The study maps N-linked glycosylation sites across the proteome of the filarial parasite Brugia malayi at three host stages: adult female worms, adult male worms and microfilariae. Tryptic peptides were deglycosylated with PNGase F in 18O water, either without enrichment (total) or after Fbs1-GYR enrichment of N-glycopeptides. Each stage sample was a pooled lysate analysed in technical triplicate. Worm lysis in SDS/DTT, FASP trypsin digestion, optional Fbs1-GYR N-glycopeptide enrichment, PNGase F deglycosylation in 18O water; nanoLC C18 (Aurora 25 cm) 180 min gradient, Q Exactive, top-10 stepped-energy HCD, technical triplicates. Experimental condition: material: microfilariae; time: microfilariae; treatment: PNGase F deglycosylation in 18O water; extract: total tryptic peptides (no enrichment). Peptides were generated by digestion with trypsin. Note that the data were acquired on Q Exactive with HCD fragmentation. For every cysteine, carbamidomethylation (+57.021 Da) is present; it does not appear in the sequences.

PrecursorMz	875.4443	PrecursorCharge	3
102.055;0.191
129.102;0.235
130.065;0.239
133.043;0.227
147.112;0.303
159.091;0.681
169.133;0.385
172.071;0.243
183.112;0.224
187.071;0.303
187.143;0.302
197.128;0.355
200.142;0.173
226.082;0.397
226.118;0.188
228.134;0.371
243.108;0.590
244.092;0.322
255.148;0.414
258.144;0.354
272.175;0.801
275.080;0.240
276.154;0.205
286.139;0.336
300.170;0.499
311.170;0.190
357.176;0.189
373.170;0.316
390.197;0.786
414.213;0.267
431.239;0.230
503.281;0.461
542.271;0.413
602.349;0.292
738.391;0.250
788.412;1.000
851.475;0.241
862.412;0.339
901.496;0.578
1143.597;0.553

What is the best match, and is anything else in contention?
1) WLNQPVLNECNIGNALGEVINEK: 0.99

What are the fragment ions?
Imm-E 102.055; y(1)-H2O 129.102; Imm-C(cam) 133.043; y(1) 147.112; Imm-W 159.091; int. PV-CO 169.133; int. GN 172.071; int. GE 187.071; int. PV 197.128; int. NE-H2O 226.082; int. QP 226.118; int. LN 228.134; int. NQ 243.108; int. NE 244.092; y(2)-H2O 258.144; a(2) 272.175; int. CN 275.080; y(2) 276.154; int. GEV 286.139; b(2) 300.170; int. LNE 357.176; y(3)-NH3 373.170; y(3) 390.197; b(3) 414.213; y(4) 503.281; b(4) 542.271; y(5) 602.349; b(6) 738.391; y(7) 788.412; b(7) 851.475; y(8) 901.496; y(11) 1143.597